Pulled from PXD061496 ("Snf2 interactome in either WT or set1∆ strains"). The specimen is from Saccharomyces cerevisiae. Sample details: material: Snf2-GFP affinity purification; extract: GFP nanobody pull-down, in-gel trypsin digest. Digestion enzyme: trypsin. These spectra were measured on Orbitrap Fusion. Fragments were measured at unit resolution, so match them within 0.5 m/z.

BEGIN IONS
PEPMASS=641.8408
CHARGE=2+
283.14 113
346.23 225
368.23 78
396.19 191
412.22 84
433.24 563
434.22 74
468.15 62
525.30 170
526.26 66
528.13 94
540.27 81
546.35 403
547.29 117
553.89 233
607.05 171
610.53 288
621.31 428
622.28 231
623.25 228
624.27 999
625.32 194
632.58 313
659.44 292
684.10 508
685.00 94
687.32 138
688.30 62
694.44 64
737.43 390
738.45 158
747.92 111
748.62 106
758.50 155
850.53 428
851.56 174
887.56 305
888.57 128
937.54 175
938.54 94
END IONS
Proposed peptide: EHQTKIGAAAEK (probable, 85%)
Modifications: none | Elemental formula: C54H91N17O19 | Calculated mass: 1281.6677 Da | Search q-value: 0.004 | Protein match: SAGA complex subunit SGF73 (SGF73, P53165) | Protein's organism: Saccharomyces cerevisiae | Stretches of unproven order: E1-Q3, T4-K5, G7-A8, A9-K12
Peak identities:
* 546.35 = y6+
* 659.44 = y7+
* 888.57 = y9+
* 624.27 = b5+
* 737.43 = b6+
* 433.24 = b8++
* 468.15 = a4+
* 632.58 = prec-H2O++
* 547.29 = y6+ M+1
* 625.32 = b5+ M+1
* 738.45 = b6+ M+1